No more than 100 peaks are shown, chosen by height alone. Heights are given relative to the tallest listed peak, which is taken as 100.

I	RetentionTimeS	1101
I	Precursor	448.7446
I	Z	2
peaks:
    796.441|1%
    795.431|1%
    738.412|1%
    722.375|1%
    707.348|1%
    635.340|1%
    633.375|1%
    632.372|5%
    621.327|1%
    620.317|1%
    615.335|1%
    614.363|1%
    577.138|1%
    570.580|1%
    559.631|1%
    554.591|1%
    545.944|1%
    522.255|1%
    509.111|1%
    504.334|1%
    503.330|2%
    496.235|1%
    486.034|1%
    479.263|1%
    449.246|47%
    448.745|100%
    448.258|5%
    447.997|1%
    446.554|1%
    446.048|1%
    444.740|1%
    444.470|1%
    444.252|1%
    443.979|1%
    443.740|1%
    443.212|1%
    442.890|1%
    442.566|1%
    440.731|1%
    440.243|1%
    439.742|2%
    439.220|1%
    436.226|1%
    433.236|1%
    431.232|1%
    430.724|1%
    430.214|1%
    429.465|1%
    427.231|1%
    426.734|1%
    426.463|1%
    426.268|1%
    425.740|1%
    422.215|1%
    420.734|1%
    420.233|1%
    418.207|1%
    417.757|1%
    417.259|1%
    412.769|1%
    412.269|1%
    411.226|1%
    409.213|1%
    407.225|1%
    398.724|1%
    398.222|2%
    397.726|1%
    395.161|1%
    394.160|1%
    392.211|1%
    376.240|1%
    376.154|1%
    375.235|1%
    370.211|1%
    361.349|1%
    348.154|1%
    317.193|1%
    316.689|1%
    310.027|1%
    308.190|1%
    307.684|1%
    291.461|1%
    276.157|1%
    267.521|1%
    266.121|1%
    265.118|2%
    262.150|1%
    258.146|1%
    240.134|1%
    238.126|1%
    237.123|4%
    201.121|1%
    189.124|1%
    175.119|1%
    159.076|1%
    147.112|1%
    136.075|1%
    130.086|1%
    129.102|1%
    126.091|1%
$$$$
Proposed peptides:
1. TYEKLSR: 99%
Molecular formula: C39H65N11O13 | Calculated monoisotopic mass: 895.4763 Da | Precursor error: -1.9 ppm | Share of listed intensity explained: 93% | Cleavages seen: 6 of 6 | Neutral mass: 895.475 Da | Residues the ladder does not order: none
Annotation: precursor++ 448.745, precursor++ isotope 449.246, y5+ 632.372, a2+ 237.123, precursor-H2O++ 439.742, b2+ 265.118, y4+ 503.330, y6++ 398.222, y5+ isotope 633.375, precursor-H2O++ isotope 440.243, y3+ 375.235, y5++ 316.689, y5-H2O++ 307.684, b3+ 394.160, y6++ isotope 398.724, y2+ 262.150, a2+ isotope 238.126, y4+ isotope 504.334, EK-H2O internal 240.134, b2+ isotope 266.121, y1+ 175.119, y6+ 795.431, y5++ isotope 317.193, b5+ 635.340, y3+ isotope 376.240, y5-H2O+ 614.363, imm(Y) 136.075, EK internal 258.146, b4+ 522.255, b3-H2O+ 376.154, y6+ isotope 796.441, b6+ 722.375, b3+ isotope 395.161

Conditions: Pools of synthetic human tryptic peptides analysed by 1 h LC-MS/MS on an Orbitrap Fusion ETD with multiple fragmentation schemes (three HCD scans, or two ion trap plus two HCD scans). The sample: run type: standard. Peptides were fragmented with HCD. The peptides are synthetic standards.